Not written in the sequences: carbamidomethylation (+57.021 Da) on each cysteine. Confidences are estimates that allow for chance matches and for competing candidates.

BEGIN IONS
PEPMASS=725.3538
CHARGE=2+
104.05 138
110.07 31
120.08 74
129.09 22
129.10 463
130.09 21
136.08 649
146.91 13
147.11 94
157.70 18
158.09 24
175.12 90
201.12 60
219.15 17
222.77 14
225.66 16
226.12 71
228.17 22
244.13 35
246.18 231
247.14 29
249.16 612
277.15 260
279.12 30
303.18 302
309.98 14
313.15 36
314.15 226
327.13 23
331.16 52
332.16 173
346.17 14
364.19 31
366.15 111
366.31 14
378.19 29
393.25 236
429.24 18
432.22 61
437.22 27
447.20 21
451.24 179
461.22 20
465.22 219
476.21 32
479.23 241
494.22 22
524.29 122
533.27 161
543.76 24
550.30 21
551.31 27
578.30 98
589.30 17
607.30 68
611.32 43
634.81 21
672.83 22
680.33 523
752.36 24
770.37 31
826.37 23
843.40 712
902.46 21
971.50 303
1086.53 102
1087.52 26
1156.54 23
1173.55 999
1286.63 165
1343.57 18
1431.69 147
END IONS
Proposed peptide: YLSDKYFTEQR 99%
Precursor error: -0.4 ppm | Explained intensity: 62% | Cleavages seen: 10 of 10 | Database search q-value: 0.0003 | Protein: Angiotensin-converting enzyme (NEMVEDRAFT_v1g240958, A7RVF2) | Taxon: Nematostella vectensis | Residues whose order the peaks leave open: none
Interpreted peaks: 120.08: Imm-F, 136.08: Imm-Y, 158.09: y1-NH3, 175.12: y1, 201.12: int LS, 244.13: int DK, 249.16: a2, 277.15: b2, 303.18: y2, 313.15: int SDK-H2O, 331.16: int SDK, 346.17: b3-H2O, 364.19: b3, 432.22: y3, 494.22: int SDKY, 533.27: y4, 543.76: y8(2+), 589.30: b5-H2O, 607.30: b5, 634.81: y10-H2O(2+), 680.33: y5, 752.36: b6-H2O, 770.37: b6, 826.37: y6-NH3, 843.40: y6, 971.50: y7, 1086.53: y8, 1156.54: y9-NH3, 1173.55: y9, 1286.63: y10

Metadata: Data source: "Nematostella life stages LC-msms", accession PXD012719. Sample source (organism): Nematostella vectensis. Cleavage enzyme: trypsin. Instrument for these spectra: Q Exactive. Multiply charged fragments may be listed at their singly charged m/z, since the data were charge-deconvoluted.